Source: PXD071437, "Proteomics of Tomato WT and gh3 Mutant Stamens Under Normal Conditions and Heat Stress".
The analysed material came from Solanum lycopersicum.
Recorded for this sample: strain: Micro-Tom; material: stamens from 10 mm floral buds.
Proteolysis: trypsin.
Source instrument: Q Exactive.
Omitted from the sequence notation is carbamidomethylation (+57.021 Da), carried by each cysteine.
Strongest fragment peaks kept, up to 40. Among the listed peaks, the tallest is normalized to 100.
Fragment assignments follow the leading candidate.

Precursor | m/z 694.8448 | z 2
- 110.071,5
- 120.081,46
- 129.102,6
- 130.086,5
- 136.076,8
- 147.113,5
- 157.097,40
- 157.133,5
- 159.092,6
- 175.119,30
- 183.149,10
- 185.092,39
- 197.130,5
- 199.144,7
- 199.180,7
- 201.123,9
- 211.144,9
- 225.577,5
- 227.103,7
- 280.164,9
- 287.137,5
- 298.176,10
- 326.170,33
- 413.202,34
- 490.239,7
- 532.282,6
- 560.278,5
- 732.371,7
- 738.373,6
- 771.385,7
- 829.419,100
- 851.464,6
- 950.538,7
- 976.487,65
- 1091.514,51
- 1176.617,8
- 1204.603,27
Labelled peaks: 829.42 (y6+) | 976.49 (y7+) | 1091.51 (y8+) | 120.08 (immonium F) | 157.10 (a2+) | 185.09 (b2+) | 413.20 (b4+) | 326.17 (PLD internal) | 175.12 (y1+) | 1204.60 (y9+) | 298.18 (b3+) | 183.15 (PL-CO internal) | 280.16 (b3-H2O+) | 211.14 (PL internal) | 490.24 (y3+) | 732.37 (y5+) | 159.09 (immonium W) | 560.28 (b5+) | 287.14 (y2-NH3+)
ID: SPLDFPIEWER
Reliability: 99%
PTMs: none
Precursor error: -1.6 ppm
Explained intensity: 82%
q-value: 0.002
Protein match: Uncharacterized protein (A0A3Q7FYA5)
Position in protein: 87-97
Observed mass: 1387.675 Da
Order not fixed by the main ion series: S1-P2, I7-E8, W9-E10